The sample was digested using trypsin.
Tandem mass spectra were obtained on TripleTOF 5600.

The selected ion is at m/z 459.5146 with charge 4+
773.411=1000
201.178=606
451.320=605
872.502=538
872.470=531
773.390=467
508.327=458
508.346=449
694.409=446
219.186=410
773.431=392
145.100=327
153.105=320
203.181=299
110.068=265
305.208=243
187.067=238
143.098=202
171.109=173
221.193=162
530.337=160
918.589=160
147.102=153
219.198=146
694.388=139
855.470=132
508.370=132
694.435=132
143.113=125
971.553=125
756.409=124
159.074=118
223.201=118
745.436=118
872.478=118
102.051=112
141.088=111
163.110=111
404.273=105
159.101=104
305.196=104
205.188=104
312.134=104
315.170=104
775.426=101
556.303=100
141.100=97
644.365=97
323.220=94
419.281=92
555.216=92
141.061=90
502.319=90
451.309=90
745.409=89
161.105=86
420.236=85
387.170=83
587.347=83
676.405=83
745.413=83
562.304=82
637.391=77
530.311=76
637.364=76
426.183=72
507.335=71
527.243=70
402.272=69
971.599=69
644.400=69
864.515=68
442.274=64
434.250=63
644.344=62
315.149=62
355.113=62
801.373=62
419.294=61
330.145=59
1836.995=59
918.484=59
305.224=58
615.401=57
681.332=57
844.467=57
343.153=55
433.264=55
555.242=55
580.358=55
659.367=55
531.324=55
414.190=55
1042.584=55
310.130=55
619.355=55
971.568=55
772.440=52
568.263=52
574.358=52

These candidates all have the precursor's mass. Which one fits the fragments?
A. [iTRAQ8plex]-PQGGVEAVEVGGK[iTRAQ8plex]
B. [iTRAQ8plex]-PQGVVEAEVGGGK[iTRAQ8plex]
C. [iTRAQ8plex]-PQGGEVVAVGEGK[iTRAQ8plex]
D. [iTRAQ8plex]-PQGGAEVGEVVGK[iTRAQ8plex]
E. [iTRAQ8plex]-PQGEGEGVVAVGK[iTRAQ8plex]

C fits best. The b and y ion matches total 7 for A, 4 for B, 12 for C, 5 for D and 5 for E.

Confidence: 99%
Annotated peaks: 402.272 -> b1, 451.320 -> y1, 508.346 -> y2, 587.347 -> b3, 637.391 -> y3, 644.365 -> b4, 676.405 -> y4-18, 694.409 -> y4, 745.413 -> a5, 773.411 -> b5, 864.515 -> y6, 872.478 -> b6, 971.553 -> b7, 1042.584 -> b8